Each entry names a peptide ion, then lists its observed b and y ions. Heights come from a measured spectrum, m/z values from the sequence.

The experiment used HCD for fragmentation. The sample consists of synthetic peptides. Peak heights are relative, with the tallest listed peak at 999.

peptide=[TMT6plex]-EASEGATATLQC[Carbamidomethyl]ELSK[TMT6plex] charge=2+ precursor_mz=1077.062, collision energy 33
359.213 999 b1
376.276 999 y1
430.250 779 b2
463.308 975 y2
517.282 487 b3
576.392 804 y3
646.325 828 b4
703.346 536 b5
705.434 244 y4
774.383 901 b6
865.465 853 y5
875.431 755 b7
946.468 658 b8
993.524 512 y6
1047.516 755 b9
1106.608 560 y7
1160.600 366 b10
1207.655 560 y8
1278.693 439 y9
1288.658 414 b11
1379.740 390 y10
1448.689 146 b12
1450.777 146 y11
1507.799 366 y12
1577.731 219 b13
1636.841 97 y13
1690.816 122 b14
1723.873 146 y14
1777.848 97 b15
1794.911 171 y15

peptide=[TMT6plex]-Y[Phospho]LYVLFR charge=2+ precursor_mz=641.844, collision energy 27
175.119 999 y1
322.187 380 y2
435.271 609 y3
473.200 120 b1
534.340 90 y4
586.284 110 b2
697.403 70 y5
749.347 220 b3
810.487 70 y6
848.416 669 b4
961.500 440 b5
1108.568 220 b6

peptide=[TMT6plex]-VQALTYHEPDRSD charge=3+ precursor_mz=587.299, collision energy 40
134.045 40 y1
329.239 200 b1
377.178 290 y3
428.183 110 y7 2+
457.297 450 b2
528.334 829 b3
589.258 999 y5
641.418 430 b4
718.300 330 y6
742.466 500 b5
855.359 210 y7
905.529 120 b6
1018.422 70 y8
1119.470 40 y9

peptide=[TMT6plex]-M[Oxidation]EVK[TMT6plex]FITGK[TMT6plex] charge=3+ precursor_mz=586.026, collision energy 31
376.276 70 y1
377.206 110 b1
433.297 390 y2
481.791 270 b4 2+
506.248 170 b2
534.345 999 y3
555.325 390 b5 2+
576.381 430 y6 2+
605.317 60 b3
611.867 579 b6 2+
625.915 569 y7 2+
647.429 320 y4
662.391 210 b7 2+
690.437 609 y8 2+
794.497 360 y5
1379.866 70 y8
1380.796 70 b8

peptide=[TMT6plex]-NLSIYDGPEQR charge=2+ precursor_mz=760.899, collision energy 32
175.119 150 y1
303.178 210 y2
344.213 180 b1
457.297 90 b2
544.329 170 b3
586.294 999 y5
657.413 150 b4
701.321 30 y6
820.477 70 b5
864.385 60 y7
935.504 529 b6
977.469 40 y8
992.525 80 b7
1064.501 80 y9
1177.585 60 y10
1218.620 60 b9
1346.679 40 b10

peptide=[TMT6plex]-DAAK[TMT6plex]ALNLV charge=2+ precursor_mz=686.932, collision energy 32
231.170 30 y2
345.197 160 b1
416.234 50 b2
422.768 120 b4 2+
458.287 200 b5 2+
487.271 40 b3
514.837 380 y8 2+
571.850 999 b7 2+
628.392 809 b8 2+
844.529 10 b4
886.592 20 y6
915.566 10 b5
957.629 20 y7
1028.651 70 b6
1142.693 10 b7

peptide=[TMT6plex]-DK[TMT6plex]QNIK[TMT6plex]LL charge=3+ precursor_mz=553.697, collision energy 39
132.102 20 y1
245.186 30 y2
345.197 629 b1
351.731 190 b2 2+
415.760 250 b3 2+
472.782 999 b4 2+
529.324 410 b5 2+
602.444 370 y3
657.947 410 y7 2+
702.455 30 b2
707.953 20 b6 2+
829.571 90 y5
944.557 90 b4
957.629 50 y6
1057.641 60 b5

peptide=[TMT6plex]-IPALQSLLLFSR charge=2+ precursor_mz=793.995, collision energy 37
175.119 60 y1
262.151 20 y2
343.254 599 b1
409.219 30 y3
440.307 10 b2
511.344 40 b3
522.303 30 y4
622.872 30 y11 2+
624.428 40 b4
635.388 30 y5
748.472 20 y6
752.487 30 b5
835.504 70 y7
839.519 40 b6
952.603 40 b7
963.562 70 y8
1065.687 40 b8
1076.646 50 y9
1147.683 50 y10
1178.771 20 b9
1244.736 999 y11

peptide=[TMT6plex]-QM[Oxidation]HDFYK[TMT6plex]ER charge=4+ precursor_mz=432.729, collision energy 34
120.081 20 F immonium
175.119 170 y1
304.162 20 y2
321.665 60 b3 2+
331.213 40 y3 2+
358.229 290 b1
379.179 160 b4 2+
408.551 170 y7 3+
412.745 230 y4 2+
452.713 20 b5 2+
475.585 30 b7 3+
486.279 729 y5 2+
505.264 80 b2
518.599 30 b8 3+
543.793 999 y6 2+
612.322 110 y7 2+

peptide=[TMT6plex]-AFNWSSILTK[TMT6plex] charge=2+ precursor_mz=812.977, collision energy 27
301.207 999 b1
376.276 779 y1
448.276 659 b2
477.323 799 y2
562.319 609 b3
590.407 759 y3
703.492 220 y4
748.398 559 b4
790.524 549 y5
835.430 350 b5
877.556 969 y6
922.462 210 b6
1063.635 340 y7
1148.630 150 b8
1177.678 220 y8
1249.678 130 b9
1324.746 230 y9

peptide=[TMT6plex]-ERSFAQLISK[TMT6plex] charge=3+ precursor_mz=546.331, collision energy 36
258.161 70 b2 2+
288.700 20 y3 2+
301.677 50 b3 2+
359.213 20 b1
375.211 40 b4 2+
376.276 210 y1
410.729 80 b5 2+
463.308 999 y2
474.759 609 b6 2+
515.314 10 b2
531.301 470 b7 2+
576.392 539 y3
587.843 200 b8 2+
631.359 80 b9 2+
639.890 50 y9 2+
689.476 220 y4
749.414 20 b4
817.534 50 y5
820.451 60 b5
888.572 20 y6
948.510 160 b6
1035.640 30 y7
1061.594 120 b7
1122.672 20 y8
1174.678 50 b8
1261.710 20 b9